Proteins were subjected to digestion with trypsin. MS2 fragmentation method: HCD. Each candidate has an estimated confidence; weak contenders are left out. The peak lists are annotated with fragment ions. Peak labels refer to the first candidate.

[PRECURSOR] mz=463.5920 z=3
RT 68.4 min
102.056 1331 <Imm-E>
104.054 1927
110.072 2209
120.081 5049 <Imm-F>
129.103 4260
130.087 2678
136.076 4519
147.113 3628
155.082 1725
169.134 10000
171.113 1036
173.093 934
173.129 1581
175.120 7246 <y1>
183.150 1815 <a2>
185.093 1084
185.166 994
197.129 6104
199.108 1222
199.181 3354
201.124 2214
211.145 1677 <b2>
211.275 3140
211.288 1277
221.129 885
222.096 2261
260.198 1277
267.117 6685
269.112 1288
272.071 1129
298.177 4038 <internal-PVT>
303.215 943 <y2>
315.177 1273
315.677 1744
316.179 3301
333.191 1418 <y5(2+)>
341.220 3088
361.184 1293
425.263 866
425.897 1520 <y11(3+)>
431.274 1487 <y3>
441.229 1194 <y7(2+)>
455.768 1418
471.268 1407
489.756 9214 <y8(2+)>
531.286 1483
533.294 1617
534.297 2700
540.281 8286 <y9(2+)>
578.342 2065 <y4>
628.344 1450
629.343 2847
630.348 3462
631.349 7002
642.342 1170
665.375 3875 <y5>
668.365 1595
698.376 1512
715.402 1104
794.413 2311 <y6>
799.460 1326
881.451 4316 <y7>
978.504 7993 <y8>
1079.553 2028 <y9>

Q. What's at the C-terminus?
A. R = arginine.

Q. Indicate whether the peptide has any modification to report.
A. Nope.

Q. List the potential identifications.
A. IPVTPSESFQKR [99%]